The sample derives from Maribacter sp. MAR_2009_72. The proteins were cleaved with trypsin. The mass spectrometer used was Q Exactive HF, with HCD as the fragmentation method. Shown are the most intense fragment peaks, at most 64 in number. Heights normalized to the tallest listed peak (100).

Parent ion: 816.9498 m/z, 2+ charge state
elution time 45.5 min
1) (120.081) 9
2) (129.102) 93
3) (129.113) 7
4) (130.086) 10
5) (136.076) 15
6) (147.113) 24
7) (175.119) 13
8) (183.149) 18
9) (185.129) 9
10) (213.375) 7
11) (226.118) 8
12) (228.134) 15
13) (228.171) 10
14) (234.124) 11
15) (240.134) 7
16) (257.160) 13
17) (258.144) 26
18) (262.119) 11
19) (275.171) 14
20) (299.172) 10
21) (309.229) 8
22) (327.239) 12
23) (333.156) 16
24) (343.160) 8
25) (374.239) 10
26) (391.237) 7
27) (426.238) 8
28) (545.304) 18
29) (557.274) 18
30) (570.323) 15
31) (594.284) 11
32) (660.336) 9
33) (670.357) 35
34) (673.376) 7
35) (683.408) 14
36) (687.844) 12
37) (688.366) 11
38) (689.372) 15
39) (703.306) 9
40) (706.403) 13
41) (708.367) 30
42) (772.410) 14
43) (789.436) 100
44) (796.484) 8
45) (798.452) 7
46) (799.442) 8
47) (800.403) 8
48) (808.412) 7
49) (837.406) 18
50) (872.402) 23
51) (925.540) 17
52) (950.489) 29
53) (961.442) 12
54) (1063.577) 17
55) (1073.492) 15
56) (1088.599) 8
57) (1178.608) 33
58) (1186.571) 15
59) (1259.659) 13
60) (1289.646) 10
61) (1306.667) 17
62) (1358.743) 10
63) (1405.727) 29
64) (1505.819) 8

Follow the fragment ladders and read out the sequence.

A precursor at m/z 816.9498 with charge 2+ means a neutral mass of 1631.885 Da.

y ions: C-terminus first, starting mass water plus a proton (19.018):
y1 147.113: +128.095 = K
y2 275.171: +128.058 = Q
y3 374.239: +99.068 = V
y5 545.304: +171.065 = a gap that may be G + N (this step gives no order)
y6 708.367: +163.063 = Y
y7 837.406: +129.039 = E
y8 950.489: +113.083 = L/I
y9 1063.577: +113.088 = L/I
y10 1178.608: +115.031 = D
y11 1306.667: +128.059 = Q
y12 1405.727: +99.060 = V
From the final y ion to the full peptide (MH+): 227.17 = a gap that may be K + V (this step gives no order)

b series, read from the N-terminus, beginning at a proton (1.007):
b2 228.171: +227.164 = a gap that may be K + V (this step gives no order)
b3 327.239: +99.068 = V
b5 570.323: +243.084 = a gap that may be D + Q, or E + N, or G + W (this step gives no order)
b6 683.408: +113.085 = L/I
b7 796.484: +113.076 = L/I
b8 925.540: +129.056 = E
b9 1088.599: +163.059 = Y
b11 1259.659: +171.060 = a gap that may be G + N (this step gives no order)
b12 1358.743: +99.084 = V
MH+ - H2O - last b ion: 256.14 = a gap that may be K + Q (this step gives no order)

Result: (227.164 Da)VQDLLEY(171.060 Da)VQK, incomplete where a mass is shown. L = Leu or Ile.

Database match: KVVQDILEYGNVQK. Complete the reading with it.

KV accounts for the 227.164 gap (calc. 227.163).
GN accounts for the 171.060 gap (calc. 171.064).
Peptide mass: 1631.888 Da (calculated).

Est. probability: 99%
Interpreted peaks: y1-18 (129.102), y1-17 (130.086), imm Y (136.076), y1 (147.113), b2 (228.171), y2-18 (257.160), y2-17 (258.144), y2 (275.171), b3-18 (309.229), b3 (327.239), internal VQD (343.160), y3 (374.239), y5 (545.304), b5 (570.323), b6 (683.408), y6 (708.367), b7 (796.484), y7 (837.406), b8 (925.540), y8 (950.489), y9 (1063.577), b9 (1088.599), y10 (1178.608), b11 (1259.659), y11-17 (1289.646), y11 (1306.667), b12 (1358.743), y12 (1405.727)